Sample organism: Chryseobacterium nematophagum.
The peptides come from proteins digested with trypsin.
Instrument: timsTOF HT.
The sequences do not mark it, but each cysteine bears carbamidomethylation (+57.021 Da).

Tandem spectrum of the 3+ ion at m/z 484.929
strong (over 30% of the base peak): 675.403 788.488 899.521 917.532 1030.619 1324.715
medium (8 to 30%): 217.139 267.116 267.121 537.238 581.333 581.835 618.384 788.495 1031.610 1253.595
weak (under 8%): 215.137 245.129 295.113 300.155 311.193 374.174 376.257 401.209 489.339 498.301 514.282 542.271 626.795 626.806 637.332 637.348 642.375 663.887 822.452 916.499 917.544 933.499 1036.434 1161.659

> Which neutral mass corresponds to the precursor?
Using (m/z − 1.00728) × 3, the mass is 1451.765 Da.

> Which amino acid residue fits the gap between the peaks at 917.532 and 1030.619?
The gap is 113.087, which matches leucine or isoleucine (L/I), residue mass 113.084.

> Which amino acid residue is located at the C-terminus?
It is lysine (K).

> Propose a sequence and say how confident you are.
GAYMIEIGEITKK
Est. probability: 0.99
Competing matches: none

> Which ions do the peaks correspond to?
mz,ion
267.116,internal-YM-CO
295.113,internal-YM
300.155,internal-EIG
374.174,internal-MIE
376.257,y3
489.339,y4
537.238,internal-YMIE
581.333,y10++
581.835,y10++ iso1
618.384,y5
675.403,y6
788.488,y7
899.521,y8-H2O
917.532,y8
1030.619,y9
1161.659,y10
1324.715,y11